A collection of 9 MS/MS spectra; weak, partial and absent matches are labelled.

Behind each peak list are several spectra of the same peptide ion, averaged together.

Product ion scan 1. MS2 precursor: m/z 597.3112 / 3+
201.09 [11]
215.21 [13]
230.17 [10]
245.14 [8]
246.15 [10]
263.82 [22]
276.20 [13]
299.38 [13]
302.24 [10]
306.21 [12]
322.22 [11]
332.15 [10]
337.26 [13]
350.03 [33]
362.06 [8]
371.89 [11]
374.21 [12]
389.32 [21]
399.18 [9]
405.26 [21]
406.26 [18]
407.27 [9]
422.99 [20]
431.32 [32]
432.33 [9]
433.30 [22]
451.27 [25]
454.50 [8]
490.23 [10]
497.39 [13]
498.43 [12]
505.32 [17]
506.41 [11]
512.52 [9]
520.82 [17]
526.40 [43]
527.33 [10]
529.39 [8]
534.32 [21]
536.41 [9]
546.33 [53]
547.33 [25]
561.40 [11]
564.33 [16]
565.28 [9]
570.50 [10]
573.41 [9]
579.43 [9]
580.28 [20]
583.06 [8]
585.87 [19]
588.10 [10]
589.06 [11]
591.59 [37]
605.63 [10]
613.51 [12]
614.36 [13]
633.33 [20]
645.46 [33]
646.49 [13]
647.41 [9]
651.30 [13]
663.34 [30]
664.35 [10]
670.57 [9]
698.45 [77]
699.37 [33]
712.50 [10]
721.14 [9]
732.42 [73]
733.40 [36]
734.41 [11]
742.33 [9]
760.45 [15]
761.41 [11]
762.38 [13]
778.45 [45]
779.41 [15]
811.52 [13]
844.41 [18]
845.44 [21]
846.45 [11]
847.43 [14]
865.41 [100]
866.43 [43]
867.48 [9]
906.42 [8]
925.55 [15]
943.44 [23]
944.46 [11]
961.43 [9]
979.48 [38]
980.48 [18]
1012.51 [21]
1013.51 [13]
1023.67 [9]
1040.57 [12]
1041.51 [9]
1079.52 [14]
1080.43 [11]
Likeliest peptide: Q[-17.0265]THTLSVDNLTAHITR
Chance of being right: 0.99
Identified fragments: 865.41 [b(8)]; 698.45 [y(6)]; 732.42 [b(7)-H2O]; 546.33 [b(5)-H2O]; 866.43 [b(8) 13C]; 526.40 [y(4)]; 979.48 [b(9)]; 591.59 [parent-H2O^3]; 733.40 [b(7)-H2O 13C]; 699.37 [y(6) 13C]; 350.03 [y(6)^2 or b(3)]; 451.27 [b(4)]; 433.30 [b(8)^2 or b(4)-H2O]; 389.32 [y(3)]; 980.48 [b(9) 13C]; 520.82 [y(9)^2]; 564.33 [b(5)]; 925.55 [y(8)]; 651.30 [b(6)]; 276.20 [y(2)]; 811.52 [y(7)]; 1040.57 [y(9)]; 322.22 [a(3)]; 570.50 [y(10)^2]; 490.23 [b(9)^2]; 332.15 [b(3)-H2O]; 527.33 [y(4) 13C]; 670.57 [y(12)^2]; 721.14 [y(13)^2]; 1041.51 [y(9) 13C]; 579.43 [y(5)-H2O]

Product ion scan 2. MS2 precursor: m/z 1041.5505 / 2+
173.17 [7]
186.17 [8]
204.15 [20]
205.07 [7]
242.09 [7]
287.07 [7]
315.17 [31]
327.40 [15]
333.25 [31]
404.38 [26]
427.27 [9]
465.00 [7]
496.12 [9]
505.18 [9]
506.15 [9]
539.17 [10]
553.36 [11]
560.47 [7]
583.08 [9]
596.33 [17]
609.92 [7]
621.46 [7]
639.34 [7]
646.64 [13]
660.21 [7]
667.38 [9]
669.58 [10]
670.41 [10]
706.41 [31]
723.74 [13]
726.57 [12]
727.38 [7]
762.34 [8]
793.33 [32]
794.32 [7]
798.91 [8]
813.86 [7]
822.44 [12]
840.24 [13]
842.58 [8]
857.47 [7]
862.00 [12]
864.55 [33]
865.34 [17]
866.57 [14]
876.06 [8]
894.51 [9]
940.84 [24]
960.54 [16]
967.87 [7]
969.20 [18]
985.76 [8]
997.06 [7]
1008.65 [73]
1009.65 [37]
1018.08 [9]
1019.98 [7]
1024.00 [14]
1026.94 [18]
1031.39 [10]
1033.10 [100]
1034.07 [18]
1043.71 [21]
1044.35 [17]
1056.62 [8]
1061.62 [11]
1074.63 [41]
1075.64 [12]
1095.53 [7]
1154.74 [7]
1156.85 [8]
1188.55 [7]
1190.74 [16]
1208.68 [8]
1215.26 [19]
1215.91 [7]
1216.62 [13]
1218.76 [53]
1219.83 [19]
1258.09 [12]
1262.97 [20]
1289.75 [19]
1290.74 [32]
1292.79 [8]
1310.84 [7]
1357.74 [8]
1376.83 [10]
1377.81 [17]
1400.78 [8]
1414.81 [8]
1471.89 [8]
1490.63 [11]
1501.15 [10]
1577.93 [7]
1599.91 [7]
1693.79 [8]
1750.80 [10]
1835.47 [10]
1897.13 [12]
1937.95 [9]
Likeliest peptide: IRTQGLGPANPIASNSTAEGK
Chance of being right: 0.99
Identified fragments: 1008.65 [b(10)]; 1218.76 [b(12)]; 1074.63 [y(11)]; 1009.65 [b(10) 13C]; 864.55 [y(9)]; 793.33 [y(8)]; 333.25 [y(3)]; 706.41 [y(7)]; 404.38 [y(4)]; 204.15 [y(2)]; 1219.83 [b(12) 13C]; 1289.75 [b(13)]; 1190.74 [a(12)]; 960.54 [y(10)-NH3]; 840.24 [b(17)^2]; 726.57 [b(7)]; 1075.64 [y(11) 13C]; 553.36 [b(11)^2]; 669.58 [b(6)]; 1376.83 [b(14)]; 894.51 [b(9)]; 1056.62 [y(11)-H2O]; 1693.79 [y(18)-H2O]; 186.17 [y(2)-H2O]; 621.46 [y(13)-H2O^2]; 1577.93 [b(16)]; 727.38 [b(7) 13C]; 609.92 [b(12)^2]; 794.32 [y(8) 13C]; 1188.55 [y(12)]

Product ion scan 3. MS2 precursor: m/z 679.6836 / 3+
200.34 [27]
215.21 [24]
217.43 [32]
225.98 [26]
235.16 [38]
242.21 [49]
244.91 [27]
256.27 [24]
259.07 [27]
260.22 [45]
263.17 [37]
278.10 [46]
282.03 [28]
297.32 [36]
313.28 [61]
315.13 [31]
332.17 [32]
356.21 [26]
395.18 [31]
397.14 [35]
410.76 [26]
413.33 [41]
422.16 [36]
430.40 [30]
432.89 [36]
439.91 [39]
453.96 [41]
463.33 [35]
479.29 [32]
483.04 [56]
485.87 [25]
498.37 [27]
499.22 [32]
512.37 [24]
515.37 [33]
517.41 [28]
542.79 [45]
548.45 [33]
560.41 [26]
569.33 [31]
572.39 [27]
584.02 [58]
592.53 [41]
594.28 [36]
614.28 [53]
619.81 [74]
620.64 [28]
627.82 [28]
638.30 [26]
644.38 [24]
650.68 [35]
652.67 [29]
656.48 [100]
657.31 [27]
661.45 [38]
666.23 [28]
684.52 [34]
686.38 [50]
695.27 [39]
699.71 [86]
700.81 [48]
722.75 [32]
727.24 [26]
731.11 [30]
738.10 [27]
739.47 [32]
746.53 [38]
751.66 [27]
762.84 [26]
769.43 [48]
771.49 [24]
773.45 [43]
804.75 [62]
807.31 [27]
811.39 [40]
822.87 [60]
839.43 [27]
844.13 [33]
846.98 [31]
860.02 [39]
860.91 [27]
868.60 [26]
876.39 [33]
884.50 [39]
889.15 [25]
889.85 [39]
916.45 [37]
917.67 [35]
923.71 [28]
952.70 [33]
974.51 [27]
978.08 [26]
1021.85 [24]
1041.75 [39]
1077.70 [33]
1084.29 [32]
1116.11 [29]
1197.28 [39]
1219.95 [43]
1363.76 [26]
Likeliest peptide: AQIFN[+0.9840]FSSGPAM[+15.9949]LPAEVLK
Chance of being right: 0.90
Identified fragments: 656.48 [y(6)]; 313.28 [b(3)]; 242.21 [y(2)-H2O]; 769.43 [y(7)]; 260.22 [y(2)]; 542.79 [y(10)^2]; 889.85 [b(17)^2]; 916.45 [y(8)]; 731.11 [b(14)-H2O^2]; 974.51 [y(18)-H2O^2]; 200.34 [b(2)]; 657.31 [y(6) 13C]; 244.91 [y(4)^2]; 1363.76 [b(13)-H2O]

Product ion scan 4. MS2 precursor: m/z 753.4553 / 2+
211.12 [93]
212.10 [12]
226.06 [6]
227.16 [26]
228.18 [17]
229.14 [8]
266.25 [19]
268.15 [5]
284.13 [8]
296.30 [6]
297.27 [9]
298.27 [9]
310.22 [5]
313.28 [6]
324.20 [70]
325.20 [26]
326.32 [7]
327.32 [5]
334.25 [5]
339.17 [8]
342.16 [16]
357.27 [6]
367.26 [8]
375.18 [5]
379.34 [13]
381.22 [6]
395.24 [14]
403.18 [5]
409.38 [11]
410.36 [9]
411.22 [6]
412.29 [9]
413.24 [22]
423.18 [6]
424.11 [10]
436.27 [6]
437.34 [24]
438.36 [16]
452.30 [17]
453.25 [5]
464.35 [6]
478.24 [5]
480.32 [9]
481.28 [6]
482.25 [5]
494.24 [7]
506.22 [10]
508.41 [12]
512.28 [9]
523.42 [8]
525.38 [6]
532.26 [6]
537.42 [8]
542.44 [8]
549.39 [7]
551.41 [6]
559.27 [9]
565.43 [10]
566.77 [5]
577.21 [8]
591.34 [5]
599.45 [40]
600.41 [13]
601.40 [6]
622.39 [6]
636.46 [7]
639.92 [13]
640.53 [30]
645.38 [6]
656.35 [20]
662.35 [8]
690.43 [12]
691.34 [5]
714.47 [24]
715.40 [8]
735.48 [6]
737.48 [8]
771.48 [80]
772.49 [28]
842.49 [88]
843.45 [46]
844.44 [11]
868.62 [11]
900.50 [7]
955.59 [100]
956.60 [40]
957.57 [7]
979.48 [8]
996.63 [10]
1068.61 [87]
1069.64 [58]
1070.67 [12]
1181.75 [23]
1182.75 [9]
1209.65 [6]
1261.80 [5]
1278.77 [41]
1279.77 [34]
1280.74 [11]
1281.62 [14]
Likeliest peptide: GAVPIILAGN[+0.9840]GYLL[+6.0201]K
Chance of being right: 0.99
Identified fragments: 955.59 [y(9)]; 842.49 [y(8)]; 1068.61 [y(10)]; 771.48 [y(7)]; 1069.64 [y(10) 13C]; 843.45 [y(8) 13C]; 1278.77 [y(12)]; 599.45 [y(5)]; 956.60 [y(9) 13C]; 1279.77 [y(12) 13C]; 772.49 [y(7) 13C]; 325.20 [b(4)]; 714.47 [y(6)]; 1181.75 [y(11)]; 266.25 [y(2)]; 228.18 [b(3)]; 639.92 [y(12)^2]; 379.34 [y(3)]; 600.41 [y(5) 13C]; 297.27 [a(4)]; 1182.75 [y(11) 13C]; 715.40 [y(6) 13C]; 542.44 [y(4)]; 523.42 [a(6)]; 636.46 [a(7)]; 551.41 [b(6)]; 735.48 [b(8)]; 525.38 [y(4)-NH3]; 1261.80 [y(12)-NH3]

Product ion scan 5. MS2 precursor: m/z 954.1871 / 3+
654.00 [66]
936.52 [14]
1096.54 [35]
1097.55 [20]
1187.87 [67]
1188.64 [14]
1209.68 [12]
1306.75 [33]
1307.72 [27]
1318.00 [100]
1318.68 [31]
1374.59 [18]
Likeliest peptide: ILFLNNAINHGIFSPLGIQQSHELGK
Chance of being right: 0.60
Identified fragments: 1318.00 [y(24)^2]; 1187.87 [y(22)^2]; 654.00 [y(12)^2]; 1096.54 [y(10)]; 1306.75 [y(12)]; 1307.72 [y(12) 13C]; 1097.55 [y(10) 13C]; 1374.59 [y(25)^2]; 1209.68 [y(11)]

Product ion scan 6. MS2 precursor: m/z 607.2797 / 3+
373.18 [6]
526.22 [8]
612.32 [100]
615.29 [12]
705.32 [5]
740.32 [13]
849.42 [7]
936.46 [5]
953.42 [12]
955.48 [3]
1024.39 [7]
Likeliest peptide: ELFGADYANVQPHSGSQ
Chance of being right: 0.90
Identified fragments: 612.32 [y(6)]; 740.32 [y(7)]; 615.29 [b(6)-H2O]; 953.42 [y(9)]; 849.42 [b(8)-H2O]; 1024.39 [y(10)]; 373.18 [b(3)-NH3]; 936.46 [y(9)-NH3]

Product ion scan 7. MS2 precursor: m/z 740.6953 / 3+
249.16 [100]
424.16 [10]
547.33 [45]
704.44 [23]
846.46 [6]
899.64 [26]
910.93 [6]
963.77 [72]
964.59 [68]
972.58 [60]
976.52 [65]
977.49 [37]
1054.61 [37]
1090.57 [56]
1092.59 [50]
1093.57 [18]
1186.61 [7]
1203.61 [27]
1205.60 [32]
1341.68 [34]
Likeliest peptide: IYQSTTN[+0.9840]AHINTGDGVGMAIR
Chance of being right: 0.80
Lower-ranked matches: IYQSTTNAHIN[+0.9840]TGDGVGMAIR (0.10)
These differ only in where the modification sits.
Identified fragments, assuming the first: 249.16 [a(2)]; 976.52 [y(10)]; 972.58 [y(19)^2]; 1090.57 [y(11)]; 547.33 [y(5)]; 977.49 [y(10) 13C]; 1203.61 [y(12)]; 899.64 [y(18)-H2O^2]; 1186.61 [y(12)-NH3]

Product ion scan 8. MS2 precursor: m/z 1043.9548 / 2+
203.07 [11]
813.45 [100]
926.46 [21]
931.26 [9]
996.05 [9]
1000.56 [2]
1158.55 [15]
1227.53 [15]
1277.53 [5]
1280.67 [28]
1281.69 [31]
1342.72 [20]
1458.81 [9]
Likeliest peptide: MVLNDGDN[+0.9840]GEDIPYSYQR
Chance of being right: 0.60
Identified fragments: 813.45 [y(6)]; 926.46 [y(7)]; 1342.72 [y(11)]; 1227.53 [y(10)]; 203.07 [a(2)]

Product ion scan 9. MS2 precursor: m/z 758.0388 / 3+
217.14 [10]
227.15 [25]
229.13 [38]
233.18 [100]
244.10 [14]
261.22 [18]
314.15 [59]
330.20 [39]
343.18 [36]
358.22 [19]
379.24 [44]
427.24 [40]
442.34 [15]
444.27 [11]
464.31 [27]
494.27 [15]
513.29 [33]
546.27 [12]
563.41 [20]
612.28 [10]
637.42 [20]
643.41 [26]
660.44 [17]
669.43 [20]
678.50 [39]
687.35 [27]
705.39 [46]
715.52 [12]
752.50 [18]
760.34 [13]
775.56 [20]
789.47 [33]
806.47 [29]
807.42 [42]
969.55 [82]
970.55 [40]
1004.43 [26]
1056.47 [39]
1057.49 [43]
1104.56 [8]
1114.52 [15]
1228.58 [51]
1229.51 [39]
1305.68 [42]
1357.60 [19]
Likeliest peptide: FLDESLPLEN[+0.9840]GSYQDVVAFK
Chance of being right: 0.99
Identified fragments: 233.18 [a(2)]; 969.55 [y(8)]; 1228.58 [y(11)]; 705.39 [b(6)]; 970.55 [y(8) 13C]; 1056.47 [y(9)]; 678.50 [y(6)]; 1229.51 [y(11) 13C]; 806.47 [y(7)]; 687.35 [b(6)-H2O]; 464.31 [y(4)]; 643.41 [b(12)-H2O^2]; 775.56 [y(14)-H2O^2]; 563.41 [y(5)]; 358.22 [b(3)-H2O]; 1357.60 [y(12)]; 261.22 [b(2)]; 660.44 [y(6)-H2O]; 546.27 [y(5)-NH3]

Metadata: Species of origin: Escherichia coli. Which fragmentation method? HCD. Expect fragment mass errors of up to 0.5 m/z.